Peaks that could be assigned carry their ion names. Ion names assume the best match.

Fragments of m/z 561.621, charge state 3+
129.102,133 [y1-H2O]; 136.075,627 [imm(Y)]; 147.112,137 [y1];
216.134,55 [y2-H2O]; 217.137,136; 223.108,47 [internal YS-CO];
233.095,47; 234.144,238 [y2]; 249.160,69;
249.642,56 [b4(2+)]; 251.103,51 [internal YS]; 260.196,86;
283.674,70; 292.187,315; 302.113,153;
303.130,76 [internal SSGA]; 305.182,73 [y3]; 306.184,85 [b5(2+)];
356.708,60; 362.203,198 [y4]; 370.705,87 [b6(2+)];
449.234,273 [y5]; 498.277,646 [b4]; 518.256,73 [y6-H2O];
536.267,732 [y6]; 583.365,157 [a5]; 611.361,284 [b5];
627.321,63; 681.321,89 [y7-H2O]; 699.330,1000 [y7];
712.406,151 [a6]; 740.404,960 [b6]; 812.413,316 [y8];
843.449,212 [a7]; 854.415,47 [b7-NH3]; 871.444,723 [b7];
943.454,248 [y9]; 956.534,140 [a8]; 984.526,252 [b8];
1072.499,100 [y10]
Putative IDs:
  LRNNIEMLYSSGASK - high, 99%
Mods: none
Theoretical neutral mass: 1681.8458 Da
Explained intensity: 89%
Backbone bonds with an ion: 11 of 14

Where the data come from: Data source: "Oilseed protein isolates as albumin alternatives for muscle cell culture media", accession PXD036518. Experimental condition: organism: Brassica napus; material: rapeseed protein isolate; extract: alkaline extraction, acid precipitation, soluble at pH 7.2, ultrafiltration 3 kDa. Digestion was done with trypsin. Spectra from Orbitrap Exploris 480, fragmentation method HCD.